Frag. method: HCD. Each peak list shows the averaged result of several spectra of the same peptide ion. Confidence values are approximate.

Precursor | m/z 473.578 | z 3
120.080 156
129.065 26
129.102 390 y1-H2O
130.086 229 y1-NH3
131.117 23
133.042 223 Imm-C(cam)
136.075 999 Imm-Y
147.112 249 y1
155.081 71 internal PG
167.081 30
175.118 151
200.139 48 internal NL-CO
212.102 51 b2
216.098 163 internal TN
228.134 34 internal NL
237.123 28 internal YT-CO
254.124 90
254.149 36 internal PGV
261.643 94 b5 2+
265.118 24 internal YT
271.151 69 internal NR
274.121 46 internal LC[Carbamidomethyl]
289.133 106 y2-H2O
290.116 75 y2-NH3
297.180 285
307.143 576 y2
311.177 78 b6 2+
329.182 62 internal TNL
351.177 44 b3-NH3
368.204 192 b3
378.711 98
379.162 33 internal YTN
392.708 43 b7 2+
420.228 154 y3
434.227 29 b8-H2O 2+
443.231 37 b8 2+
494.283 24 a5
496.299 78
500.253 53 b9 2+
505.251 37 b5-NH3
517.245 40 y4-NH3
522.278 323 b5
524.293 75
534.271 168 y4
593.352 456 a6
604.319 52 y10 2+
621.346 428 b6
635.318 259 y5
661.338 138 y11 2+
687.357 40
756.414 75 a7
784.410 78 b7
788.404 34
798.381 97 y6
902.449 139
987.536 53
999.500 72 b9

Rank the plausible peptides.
{"PNRPGVYTNLC[Carbamidomethyl]K": "confident"}